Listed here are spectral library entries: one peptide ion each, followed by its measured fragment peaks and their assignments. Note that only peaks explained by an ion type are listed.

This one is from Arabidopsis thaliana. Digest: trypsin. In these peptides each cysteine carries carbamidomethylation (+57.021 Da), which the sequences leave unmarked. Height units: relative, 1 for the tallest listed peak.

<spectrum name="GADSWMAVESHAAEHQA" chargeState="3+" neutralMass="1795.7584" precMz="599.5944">
<masses>159.091 200.102 201.086 203.065 203.084 218.113 244.092 274.117 331.124 355.172 490.212 499.193 530.742 539.748 555.251 575.266 626.285 640.787 733.827 763.345 777.342 834.856 850.378 979.420 1078.489 1149.524</masses>
<heights>0.48 0.20 0.15 0.14 0.14 0.18 0.31 0.22 0.24 0.24 0.20 0.16 0.14 0.40 0.18 0.75 0.21 1.00 0.42 0.19 0.35 0.38 0.33 0.39 0.25 0.32</heights>
<assignment>"imm(W)" "y2-H2O" "y2-NH3" "internal DS" "internal MA" "y2" "b3" "internal SW" "b4" "y3" "y9^2+" "b5-H2O" "y10-H2O^2+" "y10^2+" "y5" "y11^2+" "y6" "y12^2+" "y13^2+" "y7" "y14^2+" "y15^2+" "y8" "y9" "y10" "y11"</assignment>
</spectrum>
Assignment confidence: 99%